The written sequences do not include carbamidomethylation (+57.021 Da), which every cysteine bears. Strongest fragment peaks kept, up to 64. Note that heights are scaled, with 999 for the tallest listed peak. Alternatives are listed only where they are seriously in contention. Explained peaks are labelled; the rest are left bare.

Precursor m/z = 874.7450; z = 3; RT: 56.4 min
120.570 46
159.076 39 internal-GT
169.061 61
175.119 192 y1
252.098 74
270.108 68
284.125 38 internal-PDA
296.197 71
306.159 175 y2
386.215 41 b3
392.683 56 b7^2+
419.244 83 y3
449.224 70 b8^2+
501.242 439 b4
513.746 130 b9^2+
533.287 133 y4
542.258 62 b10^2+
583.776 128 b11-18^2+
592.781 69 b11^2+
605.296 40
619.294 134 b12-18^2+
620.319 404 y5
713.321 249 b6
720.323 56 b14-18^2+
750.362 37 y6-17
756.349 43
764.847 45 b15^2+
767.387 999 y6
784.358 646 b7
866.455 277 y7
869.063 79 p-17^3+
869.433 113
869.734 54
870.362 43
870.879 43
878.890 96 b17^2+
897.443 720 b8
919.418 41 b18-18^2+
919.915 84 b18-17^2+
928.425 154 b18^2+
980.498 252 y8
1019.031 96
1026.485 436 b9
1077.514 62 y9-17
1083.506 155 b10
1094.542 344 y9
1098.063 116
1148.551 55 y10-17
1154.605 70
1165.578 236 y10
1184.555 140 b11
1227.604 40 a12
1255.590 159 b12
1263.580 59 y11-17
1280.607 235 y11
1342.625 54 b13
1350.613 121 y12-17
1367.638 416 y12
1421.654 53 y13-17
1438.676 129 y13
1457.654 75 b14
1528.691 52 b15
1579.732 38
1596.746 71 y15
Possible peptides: {"RTQDPDAIEGTASDANNVFSNLMR": 0.99}
PTMs: none
Elemental formula: C107H172N34O41S
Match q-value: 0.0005
Order not fixed by the main ion series: R1-Q3, P5-D6

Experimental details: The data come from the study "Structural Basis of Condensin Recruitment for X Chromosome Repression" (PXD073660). The sample material stems from Caenorhabditis elegans. Recorded for this sample: treatment: BS3 cross-linking; dose: 0.5 mM BS3; extract: in-gel trypsin digest of cross-linked bands. The enzyme used for digestion was trypsin. Data acquired on Orbitrap Ascend.